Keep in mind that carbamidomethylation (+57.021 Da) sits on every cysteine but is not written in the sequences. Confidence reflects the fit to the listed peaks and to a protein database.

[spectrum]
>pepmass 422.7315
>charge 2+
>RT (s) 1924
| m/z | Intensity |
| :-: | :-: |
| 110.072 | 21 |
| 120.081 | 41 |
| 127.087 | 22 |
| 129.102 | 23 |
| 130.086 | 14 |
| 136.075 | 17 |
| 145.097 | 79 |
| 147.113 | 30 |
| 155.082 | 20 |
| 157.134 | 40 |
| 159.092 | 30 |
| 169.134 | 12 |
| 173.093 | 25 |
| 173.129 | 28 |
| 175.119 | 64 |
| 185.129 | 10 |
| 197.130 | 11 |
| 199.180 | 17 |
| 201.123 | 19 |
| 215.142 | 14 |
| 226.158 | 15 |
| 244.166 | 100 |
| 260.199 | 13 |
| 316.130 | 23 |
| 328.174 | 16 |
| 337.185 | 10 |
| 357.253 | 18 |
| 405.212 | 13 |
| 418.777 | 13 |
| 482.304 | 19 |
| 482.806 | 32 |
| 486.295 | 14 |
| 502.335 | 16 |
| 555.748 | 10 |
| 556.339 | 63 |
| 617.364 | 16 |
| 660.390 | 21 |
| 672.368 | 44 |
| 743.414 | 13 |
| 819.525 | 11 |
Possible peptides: {"TAWELPK": "near certain, 99%"}
Calculated mass: 843.4491 Da | Error: -0.7 ppm | Intensity explained: 42% | Backbone bonds with an ion: 6 of 6 | From protein: Mitogen-activated protein kinase 13 (MAPK13, Q3T0N5) | Order taken from the database: none
Explained peaks: {"y2": 244.166, "a2": 145.097, "y5": 672.368, "W immonium": 159.092, "y1": 147.113, "b2": 173.093, "y1-H2O": 129.102, "b2-H2O": 155.082, "y3": 357.253, "y5-NH3++": 328.174, "y4": 486.295, "y1-NH3": 130.086, "y6": 743.414}

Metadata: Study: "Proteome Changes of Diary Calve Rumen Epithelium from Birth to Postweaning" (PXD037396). organism=Bos taurus. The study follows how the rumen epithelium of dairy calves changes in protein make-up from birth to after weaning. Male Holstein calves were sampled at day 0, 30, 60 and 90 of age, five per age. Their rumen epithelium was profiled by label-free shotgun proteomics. Sample details: strain: Holstein; material: rumen epithelium. The proteins had been digested by trypsin. Instrument: Q Exactive HF, HCD.